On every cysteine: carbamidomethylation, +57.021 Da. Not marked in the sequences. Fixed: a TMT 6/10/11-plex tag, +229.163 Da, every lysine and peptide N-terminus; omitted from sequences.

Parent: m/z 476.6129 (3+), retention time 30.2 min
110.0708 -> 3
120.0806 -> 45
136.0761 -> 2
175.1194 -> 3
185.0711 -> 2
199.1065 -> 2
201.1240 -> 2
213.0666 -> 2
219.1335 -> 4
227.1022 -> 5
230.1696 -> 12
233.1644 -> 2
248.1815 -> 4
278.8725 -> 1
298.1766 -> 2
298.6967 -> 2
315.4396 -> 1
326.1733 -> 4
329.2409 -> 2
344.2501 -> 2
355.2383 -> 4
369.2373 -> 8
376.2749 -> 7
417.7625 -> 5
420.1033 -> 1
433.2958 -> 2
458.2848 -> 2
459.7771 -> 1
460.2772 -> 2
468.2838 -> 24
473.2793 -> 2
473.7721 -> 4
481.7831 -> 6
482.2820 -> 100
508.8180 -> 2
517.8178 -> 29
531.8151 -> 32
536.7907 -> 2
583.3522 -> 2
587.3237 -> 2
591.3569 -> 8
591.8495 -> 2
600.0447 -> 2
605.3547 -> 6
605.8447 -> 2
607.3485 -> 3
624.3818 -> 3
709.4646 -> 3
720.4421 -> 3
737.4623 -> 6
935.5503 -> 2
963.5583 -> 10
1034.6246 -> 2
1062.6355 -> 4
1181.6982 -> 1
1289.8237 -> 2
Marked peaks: 482.2820 b6++, 120.0806 immonium F, 531.8151 b7++, 230.1696 cleaved tag, 963.5583 b6+, 369.2373 b4++, 605.3547 b8++, 737.4623 b4+, 417.7625 b5++, 227.1022 internal PE, 1062.6355 b7+, 473.7721 b6-NH3++, 219.1335 y2+, 326.1733 internal PEV, 720.4421 b4-NH3+, 709.4646 a4+, 110.0708 immonium H, 624.3818 b3+, 607.3485 b3-NH3+, 201.1240 y2-H2O+, 199.1065 internal PE-CO, 473.2793 b6-H2O++
Peptide matches:
* RTHLPEVFLS 0.98
PTMs: only the fixed ones
Elemental formula: C63[13C]4H107N16[15N]O17
Error: +2.3 ppm
Share of listed intensity explained: 66%
Species: Homo sapiens
Cleavage: one end was not made by the enzyme

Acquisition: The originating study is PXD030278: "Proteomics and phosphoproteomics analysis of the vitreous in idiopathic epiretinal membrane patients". The sample was prepared from Homo sapiens. The study characterizes the vitreous proteome and phosphoproteome of patients with idiopathic epiretinal membrane, compared with patients with idiopathic macular hole as controls, to find fibrosis-related biomarkers and therapeutic targets. Samples were TMT-labelled and pooled, with parallel reaction monitoring used for verification. Recorded for this sample: material: vitreous humor. The proteins underwent trypsin digestion. Acquisition: HCD on Orbitrap Exploris 480.